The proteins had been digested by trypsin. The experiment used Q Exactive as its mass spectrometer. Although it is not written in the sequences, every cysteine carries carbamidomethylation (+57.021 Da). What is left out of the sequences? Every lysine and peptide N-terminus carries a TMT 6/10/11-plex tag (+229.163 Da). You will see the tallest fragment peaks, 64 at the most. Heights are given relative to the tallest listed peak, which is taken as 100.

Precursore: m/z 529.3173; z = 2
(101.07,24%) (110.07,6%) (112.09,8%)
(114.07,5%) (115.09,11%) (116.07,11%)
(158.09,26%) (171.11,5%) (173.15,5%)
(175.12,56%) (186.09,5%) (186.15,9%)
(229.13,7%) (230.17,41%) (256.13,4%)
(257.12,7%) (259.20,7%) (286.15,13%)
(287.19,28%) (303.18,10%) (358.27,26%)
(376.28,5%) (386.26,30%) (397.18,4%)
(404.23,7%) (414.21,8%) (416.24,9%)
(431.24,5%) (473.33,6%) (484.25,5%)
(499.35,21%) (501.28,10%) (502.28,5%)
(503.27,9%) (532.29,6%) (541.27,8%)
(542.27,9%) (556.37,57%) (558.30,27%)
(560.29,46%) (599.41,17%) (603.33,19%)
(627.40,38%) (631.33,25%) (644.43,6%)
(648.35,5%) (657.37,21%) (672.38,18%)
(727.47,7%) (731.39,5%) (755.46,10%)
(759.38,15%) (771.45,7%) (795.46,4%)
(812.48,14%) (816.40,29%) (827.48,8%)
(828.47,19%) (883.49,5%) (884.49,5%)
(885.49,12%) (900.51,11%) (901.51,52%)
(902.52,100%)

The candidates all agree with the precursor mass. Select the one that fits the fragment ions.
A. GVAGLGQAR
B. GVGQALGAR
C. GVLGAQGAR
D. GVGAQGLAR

C fits best.

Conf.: 99%
What each peak is: 556.37 = b(4), 175.12 = y(1), 230.17 = cleaved tag, 627.40 = b(5), 386.26 = b(2), 287.19 = b(1), 358.27 = a(2), 158.09 = y(1)-NH3, 101.07 = imm(Q), 499.35 = b(3), 672.38 = y(7), 599.41 = a(5), 812.48 = b(7), 286.15 = y(3)-NH3, 755.46 = b(6), 303.18 = y(3), 542.27 = y(6)-NH3, 112.09 = imm(R-NH3), 414.21 = y(4)-NH3, 257.12 = internal-GAQ, 771.45 = y(8), 259.20 = a(1), 727.47 = a(6), 229.13 = y(2)-NH3, 502.28 = y(5), 431.24 = y(4), 795.46 = b(7)-NH3